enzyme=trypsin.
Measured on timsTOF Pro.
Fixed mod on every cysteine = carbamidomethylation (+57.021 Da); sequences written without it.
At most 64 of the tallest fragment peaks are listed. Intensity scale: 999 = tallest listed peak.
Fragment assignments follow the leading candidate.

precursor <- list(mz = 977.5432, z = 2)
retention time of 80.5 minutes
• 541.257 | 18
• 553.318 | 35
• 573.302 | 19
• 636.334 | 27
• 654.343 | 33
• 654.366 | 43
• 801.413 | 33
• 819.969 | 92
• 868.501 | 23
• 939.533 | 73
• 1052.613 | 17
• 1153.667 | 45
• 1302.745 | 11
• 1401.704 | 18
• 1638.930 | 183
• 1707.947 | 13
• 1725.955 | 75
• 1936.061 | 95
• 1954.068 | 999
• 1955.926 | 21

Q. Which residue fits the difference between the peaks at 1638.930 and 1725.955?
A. The gap comes to 87.025. The residue that fits is serine (S), residue mass 87.032.

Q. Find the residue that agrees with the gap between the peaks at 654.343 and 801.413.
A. The gap comes to 147.070. The residue that fits is phenylalanine (F), residue mass 147.068.

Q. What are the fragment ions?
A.
| m/z | ion |
|---|---|
| 553.318 | y5+ |
| 654.366 | y6+ |
| 868.501 | y8+ |
| 939.533 | y9+ |
| 1052.613 | y10+ |
| 1153.667 | y11+ |
| 1638.930 | y15+ |
| 819.969 | y15++ |
| 1725.955 | y16+ |
| 541.257 | b5+ |
| 654.343 | b6+ |
| 801.413 | b7+ |
| 1707.947 | y16-H2O+ |
| 636.334 | b6-H2O+ |
| 1954.068 | prec+ |

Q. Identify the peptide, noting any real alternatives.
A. {"EVSPQLFTIATLTGHAIR": 0.99}

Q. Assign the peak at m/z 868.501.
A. That peak, m/z 868.501, is y8+: the last 8 residues (TLTGHAIR), charge 1+.

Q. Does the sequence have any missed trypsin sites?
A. No missed cleavages.

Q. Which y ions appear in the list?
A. y5, y6, y8, y9, y10, y11, y15 and y16.